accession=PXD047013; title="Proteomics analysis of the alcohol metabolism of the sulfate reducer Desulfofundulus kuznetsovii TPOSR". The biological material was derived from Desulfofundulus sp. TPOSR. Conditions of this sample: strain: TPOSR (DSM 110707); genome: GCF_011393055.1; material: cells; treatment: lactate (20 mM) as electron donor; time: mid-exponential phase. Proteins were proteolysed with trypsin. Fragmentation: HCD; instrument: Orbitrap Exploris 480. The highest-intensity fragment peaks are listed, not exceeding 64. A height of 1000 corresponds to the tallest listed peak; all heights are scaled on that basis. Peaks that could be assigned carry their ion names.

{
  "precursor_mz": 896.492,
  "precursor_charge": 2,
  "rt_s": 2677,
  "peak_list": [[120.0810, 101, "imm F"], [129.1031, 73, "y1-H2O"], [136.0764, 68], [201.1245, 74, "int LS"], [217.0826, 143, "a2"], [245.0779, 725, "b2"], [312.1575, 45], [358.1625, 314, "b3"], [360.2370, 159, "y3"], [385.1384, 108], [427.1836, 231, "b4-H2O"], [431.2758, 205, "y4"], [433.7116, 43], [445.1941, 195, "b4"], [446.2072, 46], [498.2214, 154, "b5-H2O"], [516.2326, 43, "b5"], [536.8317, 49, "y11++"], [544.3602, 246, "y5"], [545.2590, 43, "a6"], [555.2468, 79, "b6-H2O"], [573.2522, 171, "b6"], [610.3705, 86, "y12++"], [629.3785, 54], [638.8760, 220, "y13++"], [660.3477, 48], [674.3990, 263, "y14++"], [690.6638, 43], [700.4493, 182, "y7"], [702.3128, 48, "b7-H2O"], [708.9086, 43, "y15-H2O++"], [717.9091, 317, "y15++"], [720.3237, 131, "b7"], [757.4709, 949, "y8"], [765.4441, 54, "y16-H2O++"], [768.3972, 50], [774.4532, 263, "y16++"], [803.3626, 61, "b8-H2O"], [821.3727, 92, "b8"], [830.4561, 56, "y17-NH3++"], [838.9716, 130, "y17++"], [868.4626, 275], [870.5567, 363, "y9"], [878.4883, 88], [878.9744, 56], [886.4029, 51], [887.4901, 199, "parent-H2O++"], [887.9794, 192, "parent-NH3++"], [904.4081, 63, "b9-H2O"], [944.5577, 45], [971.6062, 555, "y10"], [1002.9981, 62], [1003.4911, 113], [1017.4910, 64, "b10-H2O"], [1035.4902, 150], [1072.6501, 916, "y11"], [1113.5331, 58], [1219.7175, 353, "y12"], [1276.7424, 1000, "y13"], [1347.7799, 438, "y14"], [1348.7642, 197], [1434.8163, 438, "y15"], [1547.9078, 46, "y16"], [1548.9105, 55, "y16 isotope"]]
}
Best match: DELSAGFTTIGGVLAGRK, firm, 99%
Modified residues: none
Elemental formula: C78H130N22O26
Intensity explained: 87%
Cleavages seen: 14 of 17
Protein: Ferredoxin oxidoreductase (GFC01_08280, A0A6N7IS17)
Precursor neutral mass: 1790.969 Da
Termini: one end was not made by the enzyme
Residues whose order the peaks leave open: G12-V13, G16-K18